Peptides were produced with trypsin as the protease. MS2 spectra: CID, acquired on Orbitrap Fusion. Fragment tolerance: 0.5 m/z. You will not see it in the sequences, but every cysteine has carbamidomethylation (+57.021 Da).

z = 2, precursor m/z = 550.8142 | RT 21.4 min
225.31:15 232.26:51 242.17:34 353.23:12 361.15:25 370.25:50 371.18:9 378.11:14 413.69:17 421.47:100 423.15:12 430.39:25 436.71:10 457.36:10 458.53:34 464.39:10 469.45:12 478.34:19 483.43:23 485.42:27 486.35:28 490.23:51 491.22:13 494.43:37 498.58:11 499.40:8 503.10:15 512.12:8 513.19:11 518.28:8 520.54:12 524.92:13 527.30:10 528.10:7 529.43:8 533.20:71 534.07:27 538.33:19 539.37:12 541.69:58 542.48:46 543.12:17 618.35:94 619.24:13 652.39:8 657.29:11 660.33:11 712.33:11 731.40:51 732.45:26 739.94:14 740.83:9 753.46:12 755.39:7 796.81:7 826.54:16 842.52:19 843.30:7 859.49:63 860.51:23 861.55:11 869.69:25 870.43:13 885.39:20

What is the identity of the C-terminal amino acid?
Arginine (R)

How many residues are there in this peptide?
Peptide length = 9 residues.

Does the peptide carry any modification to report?
Negative.

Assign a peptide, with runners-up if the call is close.
LQQLKEEGR - 99%

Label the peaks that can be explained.
232.26 y2 | 361.15 y3 | 490.23 y4 | 618.35 y5 | 731.40 y6 | 859.49 y7 | 430.39 y7++ | 494.43 y8++ | 242.17 b2 | 370.25 b3 | 483.43 b4 | 353.23 b3-NH3 | 541.69 precursor-H2O++ | 371.18 b3 13C | 491.22 y4 13C | 619.24 y5 13C | 732.45 y6 13C | 860.51 y7 13C

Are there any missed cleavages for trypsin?
1, namely after K5.

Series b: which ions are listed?
b2, b3 and b4.